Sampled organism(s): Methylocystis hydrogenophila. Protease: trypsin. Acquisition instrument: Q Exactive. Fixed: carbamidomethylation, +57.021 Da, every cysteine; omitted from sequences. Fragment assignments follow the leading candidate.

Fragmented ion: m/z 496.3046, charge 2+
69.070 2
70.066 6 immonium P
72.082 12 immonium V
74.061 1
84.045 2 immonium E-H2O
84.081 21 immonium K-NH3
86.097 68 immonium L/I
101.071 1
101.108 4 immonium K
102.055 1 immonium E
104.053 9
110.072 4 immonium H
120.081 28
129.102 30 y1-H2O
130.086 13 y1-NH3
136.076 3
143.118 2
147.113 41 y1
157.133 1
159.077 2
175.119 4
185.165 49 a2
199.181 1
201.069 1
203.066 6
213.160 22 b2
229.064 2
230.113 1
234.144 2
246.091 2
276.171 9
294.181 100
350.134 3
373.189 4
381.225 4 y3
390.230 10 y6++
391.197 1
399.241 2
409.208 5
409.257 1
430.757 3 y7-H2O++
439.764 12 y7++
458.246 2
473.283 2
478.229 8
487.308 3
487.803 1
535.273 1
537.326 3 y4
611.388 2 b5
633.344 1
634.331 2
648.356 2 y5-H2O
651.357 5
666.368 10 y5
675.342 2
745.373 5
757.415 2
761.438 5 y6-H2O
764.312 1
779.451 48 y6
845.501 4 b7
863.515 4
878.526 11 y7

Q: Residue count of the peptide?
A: 8 residues.

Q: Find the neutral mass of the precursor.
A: Computed: 990.595 Da. Method: (m/z − 1.00728) × 2.

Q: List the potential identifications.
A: IVIERPHK
ID confidence: 0.99
Competing matches: none

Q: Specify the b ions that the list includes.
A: b2, b5 and b7.

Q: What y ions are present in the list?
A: y1, y3, y4, y5, y6 and y7.

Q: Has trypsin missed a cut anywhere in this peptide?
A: No missed cleavages.

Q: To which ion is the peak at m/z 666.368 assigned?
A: That peak, m/z 666.368, is y5: the last 5 residues (ERPHK), charge 1+.